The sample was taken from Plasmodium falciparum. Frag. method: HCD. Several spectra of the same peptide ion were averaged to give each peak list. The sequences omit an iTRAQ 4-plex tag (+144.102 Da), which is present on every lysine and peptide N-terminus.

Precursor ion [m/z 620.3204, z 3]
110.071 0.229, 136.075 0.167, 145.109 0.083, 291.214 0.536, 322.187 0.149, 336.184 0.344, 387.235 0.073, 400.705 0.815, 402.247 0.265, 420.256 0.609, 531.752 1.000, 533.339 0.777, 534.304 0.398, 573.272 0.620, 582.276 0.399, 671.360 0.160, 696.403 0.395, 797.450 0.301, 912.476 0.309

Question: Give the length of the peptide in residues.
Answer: A total of 12 residues.

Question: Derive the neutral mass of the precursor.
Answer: It is 1857.939 Da, since (m/z − 1.00728) × 3 gives that value.

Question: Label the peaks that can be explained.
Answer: y1 +K (291.21), y2 +E (420.26), y3 +I (533.34), y4 +Y (696.40), y5 +T (797.45), y6 +D (912.48), b2 +EI (387.24), b3 +F (534.30), b4 +H (671.36), b4(2+) (336.18), b5(2+) +E (400.71), b7(2+) +FD (531.75), b8(2+) +T (582.28), y2-H2O (402.25), b8-H2O(2+) (573.27), H immonium (110.07), Y immonium (136.08), whole tag (145.11)

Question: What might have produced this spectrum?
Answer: EIFHEFDTYIEK (prob. 99%)

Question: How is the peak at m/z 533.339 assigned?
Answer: m/z 533.339 is y3: the last 3 residues (IEK), charge 1+.

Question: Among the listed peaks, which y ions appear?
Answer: y1, y2, y3, y4, y5 and y6.